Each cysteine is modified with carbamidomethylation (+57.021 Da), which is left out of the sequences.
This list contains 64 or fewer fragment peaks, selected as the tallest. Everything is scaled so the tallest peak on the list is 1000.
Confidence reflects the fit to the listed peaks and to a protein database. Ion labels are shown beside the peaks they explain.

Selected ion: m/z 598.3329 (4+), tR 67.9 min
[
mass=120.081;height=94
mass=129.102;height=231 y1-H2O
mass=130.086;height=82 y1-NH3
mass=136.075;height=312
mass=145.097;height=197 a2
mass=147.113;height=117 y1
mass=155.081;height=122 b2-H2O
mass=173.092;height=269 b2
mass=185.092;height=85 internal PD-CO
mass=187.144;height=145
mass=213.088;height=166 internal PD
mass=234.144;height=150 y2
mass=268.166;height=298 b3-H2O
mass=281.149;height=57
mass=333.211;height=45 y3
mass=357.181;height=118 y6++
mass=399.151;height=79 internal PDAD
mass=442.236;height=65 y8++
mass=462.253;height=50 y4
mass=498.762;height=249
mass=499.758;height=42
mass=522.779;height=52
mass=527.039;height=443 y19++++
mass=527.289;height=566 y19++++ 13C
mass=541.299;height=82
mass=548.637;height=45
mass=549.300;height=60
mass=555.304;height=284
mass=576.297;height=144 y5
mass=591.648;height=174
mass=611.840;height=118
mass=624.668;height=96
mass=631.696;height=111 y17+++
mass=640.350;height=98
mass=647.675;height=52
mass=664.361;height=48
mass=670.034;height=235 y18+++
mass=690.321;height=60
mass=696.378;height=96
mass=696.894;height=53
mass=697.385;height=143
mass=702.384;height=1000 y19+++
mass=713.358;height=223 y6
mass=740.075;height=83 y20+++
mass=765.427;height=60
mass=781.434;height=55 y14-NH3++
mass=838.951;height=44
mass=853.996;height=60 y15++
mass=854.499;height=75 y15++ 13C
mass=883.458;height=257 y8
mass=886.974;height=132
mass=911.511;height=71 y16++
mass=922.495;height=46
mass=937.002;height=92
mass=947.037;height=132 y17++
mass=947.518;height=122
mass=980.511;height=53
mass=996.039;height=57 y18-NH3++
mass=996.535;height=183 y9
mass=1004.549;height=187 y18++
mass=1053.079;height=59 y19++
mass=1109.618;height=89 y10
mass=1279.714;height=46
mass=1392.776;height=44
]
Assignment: ATLPDADKERLAILGIHNEVSK (prob. 0.99)
Monoisotopic mass: 2389.2965 Da | Precursor error: +2.5 ppm | Intensity explained: 67% | Backbone bonds with an ion: 15 of 21 | Protein's organism: Homo sapiens | Residues whose order the peaks leave open: A1-T2, K8-A12, G15-I16

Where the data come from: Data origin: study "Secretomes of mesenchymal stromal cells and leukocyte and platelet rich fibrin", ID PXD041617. Taxonomy: Homo sapiens. Sample conditions: material: L-PRF conditioned medium; extract: conditioned medium, 3 kDa ultrafiltration. The peptides come from proteins digested with trypsin. Fragmentation: HCD; instrument: LTQ Orbitrap Elite.